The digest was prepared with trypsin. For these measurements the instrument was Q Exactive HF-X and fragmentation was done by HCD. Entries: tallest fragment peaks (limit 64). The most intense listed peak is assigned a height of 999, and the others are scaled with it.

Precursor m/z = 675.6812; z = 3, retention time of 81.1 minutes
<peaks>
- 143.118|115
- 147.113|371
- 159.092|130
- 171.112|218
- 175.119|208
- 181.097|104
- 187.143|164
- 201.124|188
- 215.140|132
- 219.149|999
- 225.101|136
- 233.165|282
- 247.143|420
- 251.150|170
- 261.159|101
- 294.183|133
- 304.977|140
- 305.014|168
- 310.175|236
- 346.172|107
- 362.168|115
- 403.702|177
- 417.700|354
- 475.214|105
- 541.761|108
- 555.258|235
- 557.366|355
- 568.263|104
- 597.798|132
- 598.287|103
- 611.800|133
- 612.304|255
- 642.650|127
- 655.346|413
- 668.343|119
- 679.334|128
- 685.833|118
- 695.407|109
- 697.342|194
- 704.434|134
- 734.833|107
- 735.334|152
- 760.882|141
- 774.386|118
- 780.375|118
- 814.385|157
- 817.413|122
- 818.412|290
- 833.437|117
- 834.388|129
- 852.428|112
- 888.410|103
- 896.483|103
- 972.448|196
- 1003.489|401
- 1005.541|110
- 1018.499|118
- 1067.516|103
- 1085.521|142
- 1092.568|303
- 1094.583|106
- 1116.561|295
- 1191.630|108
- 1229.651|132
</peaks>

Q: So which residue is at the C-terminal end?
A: That is lysine (K).

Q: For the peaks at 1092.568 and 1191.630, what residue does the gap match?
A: The distance between the peaks is 99.062, which fits the residue mass of valine (V), 99.068.

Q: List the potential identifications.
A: VSHEMIHVSDWFPTLVK 99%

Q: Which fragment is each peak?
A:
147.11,y(1)
159.09,immonium W
417.70,b(7)++
557.37,y(5)
568.26,b(10)++
704.43,y(6)
734.83,b(12)++
735.33,b(12)++ M+1
834.39,b(7)
1005.54,y(8)
1092.57,y(9)
1191.63,y(10)

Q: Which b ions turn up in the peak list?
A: b7, b10 and b12.

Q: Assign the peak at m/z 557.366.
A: The annotation at m/z 557.366 is y(5), which stands for the last 5 residues (PTLVK), charge 1+.

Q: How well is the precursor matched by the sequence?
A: That is an error of +1.4 ppm, since the calculated m/z is 675.6803.

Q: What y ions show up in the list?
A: y1, y5, y6, y8, y9 and y10.